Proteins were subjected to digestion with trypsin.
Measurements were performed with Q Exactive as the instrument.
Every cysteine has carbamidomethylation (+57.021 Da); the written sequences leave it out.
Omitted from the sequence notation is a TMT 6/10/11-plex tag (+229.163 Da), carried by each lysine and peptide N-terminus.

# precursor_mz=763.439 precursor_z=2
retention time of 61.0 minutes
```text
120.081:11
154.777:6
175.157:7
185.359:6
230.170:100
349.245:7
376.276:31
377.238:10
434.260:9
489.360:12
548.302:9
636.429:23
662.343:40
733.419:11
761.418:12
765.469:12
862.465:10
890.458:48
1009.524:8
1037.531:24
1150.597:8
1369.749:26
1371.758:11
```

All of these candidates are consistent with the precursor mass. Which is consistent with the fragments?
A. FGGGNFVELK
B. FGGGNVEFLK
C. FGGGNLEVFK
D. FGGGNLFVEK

Select B (FGGGNVEFLK).

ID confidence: near certain, 99%
Ions assigned:
| m/z | ion |
|---|---|
| 120.081 | imm(F) |
| 230.170 | cleaved tag |
| 349.245 | a1 |
| 376.276 | y1 |
| 377.238 | b1 |
| 434.260 | b2 |
| 489.360 | y2 |
| 548.302 | b4 |
| 636.429 | y3 |
| 662.343 | b5 |
| 733.419 | a6 |
| 761.418 | b6 |
| 765.469 | y4 |
| 862.465 | a7 |
| 890.458 | b7 |
| 1009.524 | a8 |
| 1037.531 | b8 |
| 1150.597 | b9 |